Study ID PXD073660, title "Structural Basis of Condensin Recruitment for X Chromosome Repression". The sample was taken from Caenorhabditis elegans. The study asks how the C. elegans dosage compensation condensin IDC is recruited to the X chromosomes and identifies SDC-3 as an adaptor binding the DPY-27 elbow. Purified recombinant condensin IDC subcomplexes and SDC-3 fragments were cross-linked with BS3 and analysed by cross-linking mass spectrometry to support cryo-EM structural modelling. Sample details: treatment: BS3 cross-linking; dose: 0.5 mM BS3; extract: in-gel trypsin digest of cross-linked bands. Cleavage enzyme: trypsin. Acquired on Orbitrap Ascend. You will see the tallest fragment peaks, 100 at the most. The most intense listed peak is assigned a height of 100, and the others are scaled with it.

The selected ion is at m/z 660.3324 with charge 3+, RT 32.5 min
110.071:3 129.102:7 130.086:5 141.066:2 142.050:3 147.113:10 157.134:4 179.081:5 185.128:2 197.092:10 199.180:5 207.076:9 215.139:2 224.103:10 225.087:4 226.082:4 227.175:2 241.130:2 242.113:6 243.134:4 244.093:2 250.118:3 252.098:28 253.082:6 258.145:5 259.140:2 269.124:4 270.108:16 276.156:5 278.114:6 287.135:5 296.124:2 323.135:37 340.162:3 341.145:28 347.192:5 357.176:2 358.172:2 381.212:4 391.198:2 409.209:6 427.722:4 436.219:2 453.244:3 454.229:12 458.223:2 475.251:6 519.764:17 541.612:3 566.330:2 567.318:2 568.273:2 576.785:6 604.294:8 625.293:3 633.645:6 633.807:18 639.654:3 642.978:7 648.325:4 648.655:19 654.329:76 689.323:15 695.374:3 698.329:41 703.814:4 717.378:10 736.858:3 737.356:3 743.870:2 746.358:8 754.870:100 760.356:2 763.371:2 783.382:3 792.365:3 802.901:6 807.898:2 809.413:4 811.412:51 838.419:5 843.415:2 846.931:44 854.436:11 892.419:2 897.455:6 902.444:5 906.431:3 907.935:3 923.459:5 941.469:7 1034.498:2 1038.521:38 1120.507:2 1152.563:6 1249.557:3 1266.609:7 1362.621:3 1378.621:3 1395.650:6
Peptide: [Carbamidomethyl]-QTAIIENNPSHLEQAEK
Certainty: 35%
Measured neutral mass: 1977.975 Da
Fragment matches:
immonium H 110.071
y1-H2O 129.102
y1-NH3 130.086
y1 147.113
internal AI-CO 157.134
internal AI 185.128
internal II-CO 199.180
internal IE-CO 215.139
internal EN-H2O 226.082
internal II 227.175
internal IE 243.134
internal EN 244.093
y2-H2O 258.145
a2 259.140
b2-H2O 269.124
b2-NH3 270.108
y2 276.156
b2 287.135
b3-H2O 340.162
b3-NH3 341.145
y3 347.192
internal IEN 357.176
b3 358.172
y7²⁺ 427.722
b4-H2O 453.244
b4-NH3 454.229
y4-NH3 458.223
y4 475.251
y9²⁺ 519.764
b5-H2O 566.330
b5-NH3 567.318
y10-NH3²⁺ 568.273
y10²⁺ 576.785
y5 604.294
y11-NH3²⁺ 625.293
y11²⁺ 633.807
precursor-H2O³⁺ 654.329
y12-H2O²⁺ 689.323
b6-H2O 695.374
y12²⁺ 698.329
y6 717.378
b13-H2O²⁺ 743.870
y13-NH3²⁺ 746.358
y13²⁺ 754.870
y14-NH3²⁺ 802.901
b14-H2O²⁺ 807.898
b7-H2O 809.413
y14²⁺ 811.412
y15-NH3²⁺ 838.419
b15-H2O²⁺ 843.415
y15²⁺ 846.931
y7 854.436
y16²⁺ 897.455
b16-H2O²⁺ 907.935
b8-H2O 923.459
b8 941.469
b9 1038.521
y10 1152.563
y11 1266.609
y12-NH3 1378.621
y12 1395.650